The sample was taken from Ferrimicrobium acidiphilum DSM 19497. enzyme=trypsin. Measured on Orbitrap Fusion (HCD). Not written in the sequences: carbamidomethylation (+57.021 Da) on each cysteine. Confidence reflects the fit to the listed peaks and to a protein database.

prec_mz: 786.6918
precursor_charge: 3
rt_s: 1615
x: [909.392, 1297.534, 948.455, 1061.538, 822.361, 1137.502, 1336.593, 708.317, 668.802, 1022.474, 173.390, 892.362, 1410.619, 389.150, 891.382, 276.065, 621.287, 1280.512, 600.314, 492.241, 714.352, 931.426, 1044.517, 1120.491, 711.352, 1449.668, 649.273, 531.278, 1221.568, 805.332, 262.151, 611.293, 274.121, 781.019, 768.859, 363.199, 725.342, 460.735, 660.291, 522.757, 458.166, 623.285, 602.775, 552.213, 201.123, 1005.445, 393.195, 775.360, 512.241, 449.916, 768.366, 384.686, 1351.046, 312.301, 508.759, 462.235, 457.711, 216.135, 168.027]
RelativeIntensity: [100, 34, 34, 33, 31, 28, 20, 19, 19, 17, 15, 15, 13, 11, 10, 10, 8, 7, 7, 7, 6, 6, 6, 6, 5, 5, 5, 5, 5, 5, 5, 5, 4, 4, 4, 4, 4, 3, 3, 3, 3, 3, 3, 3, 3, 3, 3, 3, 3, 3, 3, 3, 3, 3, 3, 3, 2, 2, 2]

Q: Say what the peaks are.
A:
m/z 262.151: y2
m/z 363.199: y3
m/z 492.241: y4
m/z 621.287: y5
m/z 708.317: y6
m/z 822.361: y7
m/z 909.392: y8
m/z 1022.474: y9
m/z 1137.502: y10
m/z 1297.534: y11
m/z 649.273: y11^2+
m/z 1410.619: y12
m/z 216.135: b2
m/z 600.314: b6
m/z 714.352: b7
m/z 393.195: b8^2+
m/z 948.455: b9
m/z 1061.538: b10
m/z 531.278: b10^2+
m/z 1221.568: b11
m/z 611.293: b11^2+
m/z 1336.593: b12
m/z 668.802: b12^2+
m/z 1449.668: b13
m/z 725.342: b13^2+
m/z 768.859: b14^2+
m/z 805.332: y7-NH3
m/z 891.382: y8-H2O
m/z 892.362: y8-NH3
m/z 1005.445: y9-NH3
m/z 1280.512: y11-NH3
m/z 512.241: b5-NH3
m/z 768.366: b8-NH3
m/z 384.686: b8-NH3^2+
m/z 931.426: b9-NH3
m/z 1044.517: b10-NH3
m/z 522.757: b10-NH3^2+
m/z 602.775: b11-NH3^2+
m/z 660.291: b12-NH3^2+
m/z 781.019: precursor-NH3^3+
m/z 201.123: internal-IS
m/z 274.121: internal-LC
m/z 276.065: internal-CD
m/z 389.150: internal-LCD
m/z 462.235: internal-NAYL
m/z 552.213: internal-YLCD

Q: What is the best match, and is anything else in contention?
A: SKGQQANAYLCDISNSEETSR
Est. probability: 0.98

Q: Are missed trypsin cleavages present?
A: Yes; the enzyme missed 1, after K2.